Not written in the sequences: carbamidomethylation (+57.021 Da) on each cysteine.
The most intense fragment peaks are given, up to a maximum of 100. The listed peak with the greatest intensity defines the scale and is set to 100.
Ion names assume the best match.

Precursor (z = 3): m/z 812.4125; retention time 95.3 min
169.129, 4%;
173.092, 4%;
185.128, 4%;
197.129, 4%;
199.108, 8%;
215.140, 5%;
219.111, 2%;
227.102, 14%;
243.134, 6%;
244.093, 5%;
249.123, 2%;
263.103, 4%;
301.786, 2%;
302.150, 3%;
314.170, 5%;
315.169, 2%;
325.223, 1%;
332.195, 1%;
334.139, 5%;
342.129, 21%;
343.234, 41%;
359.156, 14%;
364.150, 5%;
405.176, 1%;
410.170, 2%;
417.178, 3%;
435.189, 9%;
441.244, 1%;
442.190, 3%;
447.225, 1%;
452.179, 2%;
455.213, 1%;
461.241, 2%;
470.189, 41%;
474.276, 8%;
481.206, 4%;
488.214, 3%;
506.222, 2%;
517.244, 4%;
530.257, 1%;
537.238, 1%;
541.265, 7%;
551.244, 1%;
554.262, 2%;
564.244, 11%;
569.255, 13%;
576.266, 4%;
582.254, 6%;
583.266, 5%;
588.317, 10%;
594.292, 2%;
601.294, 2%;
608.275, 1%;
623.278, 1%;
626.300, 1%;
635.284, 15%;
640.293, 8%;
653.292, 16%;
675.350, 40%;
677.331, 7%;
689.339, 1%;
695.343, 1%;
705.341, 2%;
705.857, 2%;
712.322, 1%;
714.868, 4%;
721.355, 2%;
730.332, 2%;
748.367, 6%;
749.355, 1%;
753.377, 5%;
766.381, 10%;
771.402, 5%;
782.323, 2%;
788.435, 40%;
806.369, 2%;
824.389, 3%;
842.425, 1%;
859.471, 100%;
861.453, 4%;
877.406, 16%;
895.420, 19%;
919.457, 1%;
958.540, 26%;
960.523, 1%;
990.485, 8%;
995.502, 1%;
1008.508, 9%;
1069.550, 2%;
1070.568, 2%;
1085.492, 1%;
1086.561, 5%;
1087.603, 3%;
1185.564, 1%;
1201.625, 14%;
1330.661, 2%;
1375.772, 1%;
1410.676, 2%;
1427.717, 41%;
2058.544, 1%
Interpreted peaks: 343.234: y3, 474.276: y4, 588.317: y5, 675.350: y6, 788.435: y7, 859.471: y8, 958.540: y9, 1201.625: y11, 1330.661: y12, 1427.717: y13, 173.092: b2, 435.189: b4, 582.254: b5, 653.292: b6, 766.381: b7, 895.420: b8, 1008.508: b9, 325.223: y3-H2O, 771.402: y7-NH3, 705.857: y13-NH3^2, 302.150: b3-H2O, 417.178: b4-H2O, 564.244: b5-H2O, 635.284: b6-H2O, 748.367: b7-H2O, 877.406: b8-H2O, 990.485: b9-H2O, 554.262: a5, 185.128: internal AI, 197.129: internal PV, 199.108: internal PE-CO, 215.140: internal IE-CO, 219.111: internal FA, 227.102: internal PE, 243.134: internal IE, 244.093: internal DQ, 249.123: internal TF, 263.103: internal FD, 314.170: internal AIE, 315.169: internal LSN, 332.195: internal FAI, 334.139: internal DFA, 342.129: internal PED, 364.150: internal TFD, 410.170: internal FDF, 447.225: internal DFAI, 455.213: internal IPED, 461.241: internal FAIE, 470.189: internal PEDQ, 481.206: internal FDFA, 569.255: internal PEDQV, 640.293: internal PEDQVA
First choice: ATFDFAIEIPEDQVALSNMPVK, 99%
Calculated mass: 2434.2090 Da
Explained intensity: 84%
Bond coverage: 16 of 21
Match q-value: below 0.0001
Protein match: Leukotriene A-4 hydrolase homolog (SMACR_09169, A0A8S9A0X3)
Species: Sordaria macrospora
Measured neutral mass: 2434.216 Da

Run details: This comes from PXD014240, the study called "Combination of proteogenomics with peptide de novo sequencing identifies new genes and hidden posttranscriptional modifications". The sample was taken from Sordaria macrospora. Sample conditions: strain: R19027 (wild type); genotype: wild type; genome: PRJNA391581; material: mycelium; time: 7 days; medium: BMM liquid medium; method: trypsin digestion, pH 8. The proteins had been digested by trypsin.